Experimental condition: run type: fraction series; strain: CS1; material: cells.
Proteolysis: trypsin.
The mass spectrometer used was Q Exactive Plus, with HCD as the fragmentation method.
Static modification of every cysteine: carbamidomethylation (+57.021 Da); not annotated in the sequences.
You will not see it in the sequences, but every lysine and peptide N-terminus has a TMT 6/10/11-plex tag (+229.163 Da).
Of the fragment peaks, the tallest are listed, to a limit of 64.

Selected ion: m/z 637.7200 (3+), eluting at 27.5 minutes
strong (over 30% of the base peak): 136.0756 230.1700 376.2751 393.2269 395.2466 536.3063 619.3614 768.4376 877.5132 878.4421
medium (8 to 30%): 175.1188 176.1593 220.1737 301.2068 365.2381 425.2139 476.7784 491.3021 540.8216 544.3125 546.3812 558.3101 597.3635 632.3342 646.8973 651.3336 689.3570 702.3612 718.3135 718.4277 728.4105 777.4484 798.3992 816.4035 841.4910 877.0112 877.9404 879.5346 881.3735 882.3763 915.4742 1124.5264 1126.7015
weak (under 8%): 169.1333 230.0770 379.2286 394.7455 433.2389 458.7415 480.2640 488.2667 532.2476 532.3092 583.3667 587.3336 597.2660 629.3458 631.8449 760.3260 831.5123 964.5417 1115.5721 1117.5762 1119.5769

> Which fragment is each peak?
y1+	376.28
y2+	491.30
y4+	619.36
y5+	718.43
y6+	831.51
y9+	1126.70
b1+	301.21
b4+	629.35
b5++	393.23
b8++	540.82
b9++	597.36
b10++	646.90
b13++	768.44
b6-NH3++	433.24
b7-NH3+	964.54
b8-NH3++	532.31
intact tag	230.17

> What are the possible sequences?
AQAERPVVIVGADK (almost certain)
Probably mixed in: GNSVDNVLYGEAGNDR [z=3] - y1+ 175.12, b3+ 488.27, y5+ 532.25, b4+ 587.33, b5+ 702.36, y7+ 718.31, b6+ 816.40, y8+ 881.37, b7+ 915.47